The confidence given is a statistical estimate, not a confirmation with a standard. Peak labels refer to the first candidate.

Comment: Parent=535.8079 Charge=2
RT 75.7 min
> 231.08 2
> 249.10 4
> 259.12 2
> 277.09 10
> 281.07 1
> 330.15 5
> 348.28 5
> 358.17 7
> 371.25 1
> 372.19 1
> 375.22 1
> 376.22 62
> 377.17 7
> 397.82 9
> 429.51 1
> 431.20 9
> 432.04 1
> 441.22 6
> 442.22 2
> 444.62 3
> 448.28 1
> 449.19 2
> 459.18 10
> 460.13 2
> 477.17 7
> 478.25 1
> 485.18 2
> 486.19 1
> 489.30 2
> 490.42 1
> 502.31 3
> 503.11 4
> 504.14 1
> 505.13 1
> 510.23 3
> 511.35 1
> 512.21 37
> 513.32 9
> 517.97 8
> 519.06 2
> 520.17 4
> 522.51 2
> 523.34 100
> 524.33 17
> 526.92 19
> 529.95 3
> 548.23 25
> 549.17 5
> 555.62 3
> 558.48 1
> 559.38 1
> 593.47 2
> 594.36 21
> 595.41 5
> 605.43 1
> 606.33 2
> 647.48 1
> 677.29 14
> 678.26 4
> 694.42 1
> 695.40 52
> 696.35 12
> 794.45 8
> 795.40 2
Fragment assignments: y1 at 376.22; y2 at 523.34; y3 at 594.36; y4 at 695.40; y5 at 794.45; y5^2 at 397.82; b2 at 277.09; b4 at 477.17; b5 at 548.23; b2-H2O at 259.12; b3-H2O at 358.17; b4-H2O at 459.18; b6-H2O at 677.29; a2 at 249.10; prec-H2O^2 at 526.92; y1 M+1 at 377.17; b4-H2O M+1 at 460.13; b4 M+1 at 478.25; y2 M+1 at 524.33; b5 M+1 at 549.17; y3 M+1 at 595.41; b6-H2O M+1 at 678.26; y4 M+1 at 696.35; y5 M+1 at 795.40
ID: EFVTAFK(tmt)
Confidence: confident
Modifications: a TMT 6/10/11-plex tag on K7
Calculated monoisotopic mass: 1069.6011 Da
Error: +0.1 ppm
Intensity explained: 74%
Bond coverage: 5 of 6
From protein: Protein disulfide-isomerase A4 (PDIA4, P13667)
Location: 500-506

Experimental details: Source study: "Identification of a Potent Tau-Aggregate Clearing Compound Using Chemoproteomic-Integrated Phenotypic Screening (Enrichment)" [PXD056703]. organism=Homo sapiens. For digestion, trypsin was used. Instrument and fragmentation method: Orbitrap Fusion Lumos, CID. Fragment tolerance: 0.5 m/z.